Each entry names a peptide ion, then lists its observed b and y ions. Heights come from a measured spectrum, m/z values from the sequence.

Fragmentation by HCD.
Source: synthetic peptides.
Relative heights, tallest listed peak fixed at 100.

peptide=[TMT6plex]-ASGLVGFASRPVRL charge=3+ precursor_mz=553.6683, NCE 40
x=132.102 y=2 = y1
x=288.203 y=4 = y2
x=301.207 y=11 = b1
x=388.239 y=5 = b2
x=445.261 y=55 = b3
x=473.285 y=2 = y8 2+
x=484.324 y=29 = y4
x=501.796 y=2 = y9 2+
x=551.330 y=4 = y10 2+
x=558.345 y=100 = b4
x=588.340 y=7 = b10 2+
x=636.383 y=4 = y12 2+
x=636.867 y=4 = b11 2+
x=657.413 y=18 = b5
x=679.899 y=9 = y13 2+
x=686.401 y=11 = b12 2+
x=714.435 y=43 = b6
x=861.503 y=5 = b7
x=1002.584 y=4 = y9

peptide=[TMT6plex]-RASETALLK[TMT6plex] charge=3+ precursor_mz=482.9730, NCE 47
x=193.639 y=9 = b1 2+
x=272.674 y=5 = b3 2+
x=337.195 y=24 = b4 2+
x=376.276 y=100 = y1
x=386.271 y=11 = b1
x=387.719 y=27 = b5 2+
x=423.238 y=22 = b6 2+
x=457.308 y=3 = b2
x=479.780 y=7 = b7 2+
x=489.360 y=70 = y2
x=544.340 y=4 = b3
x=602.444 y=14 = y3
x=673.383 y=14 = b4
x=673.481 y=6 = y4
x=774.431 y=15 = b5
x=845.468 y=17 = b6
x=958.552 y=4 = b7

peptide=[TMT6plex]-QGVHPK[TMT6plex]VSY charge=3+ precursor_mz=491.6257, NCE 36
x=182.081 y=10 = y1
x=269.113 y=7 = y2
x=326.192 y=19 = b4 2+
x=358.229 y=6 = b1
x=374.719 y=3 = b5 2+
x=411.750 y=5 = y5 2+
x=415.250 y=33 = b2
x=480.279 y=2 = y6 2+
x=514.319 y=100 = b3
x=553.348 y=2 = b6 2+
x=651.378 y=30 = b4
x=725.440 y=11 = y4
x=822.492 y=46 = y5
x=959.551 y=1 = y6

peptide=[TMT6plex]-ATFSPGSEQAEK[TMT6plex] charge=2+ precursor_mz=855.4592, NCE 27
x=301.207 y=51 = b1
x=376.276 y=61 = y1
x=402.255 y=41 = b2
x=505.318 y=21 = y2
x=537.785 y=14 = y8 2+
x=549.323 y=60 = b3
x=576.355 y=17 = y3
x=581.301 y=8 = y9 2+
x=636.355 y=100 = b4
x=704.414 y=22 = y4
x=790.430 y=5 = b6
x=833.457 y=30 = y5
x=877.462 y=6 = b7
x=920.489 y=5 = y6
x=977.510 y=7 = y7
x=1006.504 y=13 = b8
x=1074.563 y=75 = y8
x=1134.563 y=6 = b9
x=1161.595 y=25 = y9
x=1308.663 y=13 = y10
x=1334.643 y=15 = b11
x=1409.711 y=14 = y11

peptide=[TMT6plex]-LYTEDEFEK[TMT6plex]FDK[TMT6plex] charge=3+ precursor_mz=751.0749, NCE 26
x=343.254 y=39 = b1
x=376.276 y=86 = y1
x=491.303 y=10 = y2
x=498.318 y=54 = y4 2+
x=506.318 y=15 = b2
x=562.839 y=10 = y5 2+
x=607.365 y=6 = b3
x=636.374 y=38 = y6 2+
x=638.371 y=14 = y3
x=700.895 y=100 = y7 2+
x=736.408 y=27 = b4
x=758.408 y=15 = y8 2+
x=807.427 y=22 = b9 2+
x=822.930 y=7 = y9 2+
x=851.435 y=39 = b5
x=873.454 y=19 = y10 2+
x=880.961 y=8 = b10 2+
x=938.474 y=66 = b11 2+
x=954.985 y=40 = y11 2+
x=980.477 y=10 = b6
x=995.629 y=2 = y4
x=1127.546 y=2 = b7
x=1256.588 y=9 = b8

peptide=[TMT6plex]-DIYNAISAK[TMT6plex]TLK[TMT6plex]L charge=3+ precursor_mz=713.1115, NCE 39
x=345.197 y=100 = b1
x=458.281 y=44 = b2
x=489.360 y=27 = y2
x=530.878 y=7 = y5 2+
x=566.397 y=11 = y6 2+
x=602.444 y=14 = y3
x=609.913 y=24 = y7 2+
x=621.345 y=24 = b3
x=666.455 y=10 = y8 2+
x=701.974 y=7 = y9 2+
x=703.492 y=21 = y4
x=717.922 y=17 = b9 2+
x=735.387 y=39 = b4
x=758.995 y=14 = y10 2+
x=768.445 y=13 = b10 2+
x=806.425 y=43 = b5
x=824.987 y=8 = b11 2+
x=840.527 y=14 = y11 2+
x=897.069 y=10 = y12 2+
x=919.509 y=17 = b6
x=1006.541 y=7 = b7
x=1060.749 y=6 = y5
x=1077.578 y=5 = b8
x=1131.786 y=4 = y6
x=1218.819 y=13 = y7
x=1331.903 y=3 = y8

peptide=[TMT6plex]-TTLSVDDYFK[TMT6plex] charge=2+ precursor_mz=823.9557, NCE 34
x=331.218 y=49 = b1
x=376.276 y=70 = y1
x=432.266 y=46 = b2
x=523.344 y=39 = y2
x=545.350 y=43 = b3
x=632.382 y=40 = b4
x=686.407 y=100 = y3
x=731.450 y=22 = b5
x=801.434 y=68 = y4
x=846.477 y=61 = b6
x=916.461 y=33 = y5
x=961.504 y=81 = b7
x=1015.530 y=16 = y6
x=1102.562 y=40 = y7
x=1124.567 y=22 = b8
x=1215.646 y=16 = y8
x=1271.636 y=15 = b9
x=1316.694 y=19 = y9

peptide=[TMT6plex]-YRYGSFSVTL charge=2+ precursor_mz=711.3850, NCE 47
x=132.102 y=71 = y1
x=233.150 y=100 = y2
x=393.234 y=61 = b1
x=428.729 y=47 = b5 2+
x=502.264 y=25 = b6 2+
x=545.780 y=41 = b7 2+
x=549.335 y=25 = b2
x=712.398 y=5 = b3
x=769.419 y=14 = b4
x=856.451 y=25 = b5
x=1003.520 y=22 = b6
x=1029.536 y=5 = y9
x=1090.552 y=19 = b7

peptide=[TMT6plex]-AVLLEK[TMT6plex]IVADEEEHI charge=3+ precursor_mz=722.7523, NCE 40
x=132.102 y=3 = y1
x=269.161 y=88 = y2
x=301.207 y=40 = b1
x=398.203 y=12 = y3
x=400.276 y=42 = b2
x=513.360 y=35 = b3
x=527.246 y=4 = y4
x=556.876 y=70 = b6 2+
x=613.418 y=60 = b7 2+
x=626.444 y=19 = b4
x=656.289 y=5 = y5
x=662.952 y=54 = b8 2+
x=698.471 y=26 = b9 2+
x=755.486 y=28 = b5
x=755.984 y=100 = b10 2+
x=820.505 y=56 = b11 2+
x=885.027 y=72 = b12 2+
x=949.548 y=38 = b13 2+